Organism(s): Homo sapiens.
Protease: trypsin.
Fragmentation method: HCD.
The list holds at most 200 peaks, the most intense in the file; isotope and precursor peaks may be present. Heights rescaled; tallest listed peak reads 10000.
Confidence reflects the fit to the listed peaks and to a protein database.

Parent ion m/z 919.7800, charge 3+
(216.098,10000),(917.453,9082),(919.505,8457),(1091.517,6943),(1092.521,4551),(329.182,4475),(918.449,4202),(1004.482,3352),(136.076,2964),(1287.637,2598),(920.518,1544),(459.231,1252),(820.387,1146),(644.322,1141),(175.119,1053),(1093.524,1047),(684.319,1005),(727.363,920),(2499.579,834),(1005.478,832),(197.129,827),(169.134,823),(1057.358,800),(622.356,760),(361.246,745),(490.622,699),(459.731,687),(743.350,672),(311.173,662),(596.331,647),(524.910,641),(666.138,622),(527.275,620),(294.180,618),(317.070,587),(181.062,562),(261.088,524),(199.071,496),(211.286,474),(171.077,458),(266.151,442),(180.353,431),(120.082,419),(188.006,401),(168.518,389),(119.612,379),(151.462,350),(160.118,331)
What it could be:
1) SQLPTLEQDGGTQNPVSSPGMSQELR via the M+1 peak (good, 85%)
Elemental formula: C113H186N34O44S
Share of listed intensity explained: 67%
Bond coverage: 7 of 25
Source protein: Transcriptional coactivator YAP1 (YAP1, P46937)
Taxon: Homo sapiens
Precursor neutral mass: 2756.318 Da (M+1 peak)
Stretches of unproven order: S1-Q2, P4-N14, P15-V16, P19-L25
Fragment assignments: 175.119 is y1, 917.453 is y8, 459.231 is y8++, 1004.482 is y9, 1091.517 is y10, 1287.637 is y12, 644.322 is y12++, 216.098 is b2, 329.182 is b3, 199.071 is b2-NH3, 311.173 is b3-H2O, 622.356 is b6-H2O, 169.134 is internal PV-CO, 197.129 is internal PV, 684.319 is internal PTLEQD, 459.731 is y8++ 13C, 918.449 is y8 13C, 1005.478 is y9 13C, 1092.521 is y10 13C, 1093.524 is y10 13C2